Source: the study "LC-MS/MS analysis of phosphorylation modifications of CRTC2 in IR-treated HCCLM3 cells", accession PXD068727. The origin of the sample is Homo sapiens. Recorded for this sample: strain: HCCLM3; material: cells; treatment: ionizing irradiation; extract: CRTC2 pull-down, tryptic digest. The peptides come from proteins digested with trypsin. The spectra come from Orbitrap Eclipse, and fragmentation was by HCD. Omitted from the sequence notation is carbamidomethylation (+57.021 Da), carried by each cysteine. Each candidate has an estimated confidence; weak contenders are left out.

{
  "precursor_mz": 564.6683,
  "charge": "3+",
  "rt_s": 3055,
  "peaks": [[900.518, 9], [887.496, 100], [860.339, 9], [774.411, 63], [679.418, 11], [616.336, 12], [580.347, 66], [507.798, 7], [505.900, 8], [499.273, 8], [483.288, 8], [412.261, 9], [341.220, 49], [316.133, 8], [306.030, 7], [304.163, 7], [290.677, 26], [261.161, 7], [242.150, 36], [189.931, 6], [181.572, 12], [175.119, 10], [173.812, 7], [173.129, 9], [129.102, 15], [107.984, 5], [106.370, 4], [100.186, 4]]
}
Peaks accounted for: 341.22 [y3] | 412.26 [y4] | 483.29 [y5] | 242.15 [y5++] | 580.35 [y6] | 290.68 [y6++] | 679.42 [y7] | 129.10 [b2++] | 316.13 [int(PMS)]
Best match: KKPMSLASGLVPAAPPK
Confidence in the match: good
Modifications: none
Calculated monoisotopic mass: 1690.9804 Da
Error: +1.6 ppm
Explained intensity: 43%
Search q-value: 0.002
Organism: Homo sapiens
Residues the ladder does not order: P3-L10, P15-K17